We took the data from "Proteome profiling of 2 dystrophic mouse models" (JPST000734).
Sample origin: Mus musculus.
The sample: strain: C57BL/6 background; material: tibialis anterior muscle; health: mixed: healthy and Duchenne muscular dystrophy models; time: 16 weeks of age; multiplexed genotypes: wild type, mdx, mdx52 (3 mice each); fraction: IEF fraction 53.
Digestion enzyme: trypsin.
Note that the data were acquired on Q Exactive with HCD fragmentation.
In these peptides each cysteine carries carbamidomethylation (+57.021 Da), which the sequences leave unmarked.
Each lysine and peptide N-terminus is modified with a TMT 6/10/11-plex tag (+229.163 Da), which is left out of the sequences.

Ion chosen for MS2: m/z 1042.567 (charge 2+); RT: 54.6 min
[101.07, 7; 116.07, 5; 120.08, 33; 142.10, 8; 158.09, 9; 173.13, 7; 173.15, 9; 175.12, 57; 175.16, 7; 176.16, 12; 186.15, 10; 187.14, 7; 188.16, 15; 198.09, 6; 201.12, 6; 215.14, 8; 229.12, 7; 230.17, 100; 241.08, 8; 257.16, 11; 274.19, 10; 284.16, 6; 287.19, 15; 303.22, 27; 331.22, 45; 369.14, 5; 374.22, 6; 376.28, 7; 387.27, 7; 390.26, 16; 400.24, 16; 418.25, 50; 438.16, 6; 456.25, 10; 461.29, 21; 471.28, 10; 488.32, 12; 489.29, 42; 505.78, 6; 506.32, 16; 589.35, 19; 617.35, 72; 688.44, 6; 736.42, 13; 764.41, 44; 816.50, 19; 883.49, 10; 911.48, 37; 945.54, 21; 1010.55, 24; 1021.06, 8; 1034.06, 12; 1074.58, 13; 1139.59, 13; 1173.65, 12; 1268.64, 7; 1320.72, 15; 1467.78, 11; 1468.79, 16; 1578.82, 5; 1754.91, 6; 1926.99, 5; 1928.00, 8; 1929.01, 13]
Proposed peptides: {"TSAQFFVEEQSITIVR": "confident"}
Mods: only the fixed ones | Elemental formula: C91[13C]4H151N22[15N]O29 | Backbone bonds with an ion: 14 of 15 | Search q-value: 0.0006 | Organism: Mus musculus | Measured neutral mass: 2083.119 Da
Annotation:
230.17,tag ion
617.35,b4
175.12,y1
418.25,b2
331.22,b1
764.41,b5
489.29,b3
911.48,b6
120.08,F immonium
303.22,a1
1010.55,b7
945.54,y8
461.29,a3
816.50,y7
589.35,a4
1468.79,y12 isotope
390.26,a2
400.24,b2-H2O
1320.72,y11
736.42,a5
1074.58,y9
1139.59,b8
488.32,y4
1173.65,y10
1034.06,parent-NH3++
1467.78,y12
257.16,y2-NH3
883.49,a6
274.19,y2
471.28,b3-H2O
158.09,y1-NH3
215.14,int(IT)
387.27,y3
229.12,int(VE)
187.14,int(IT-CO)
1268.64,b9
101.07,Q immonium
173.13,int(SI-CO)
201.12,int(SI)
688.44,y6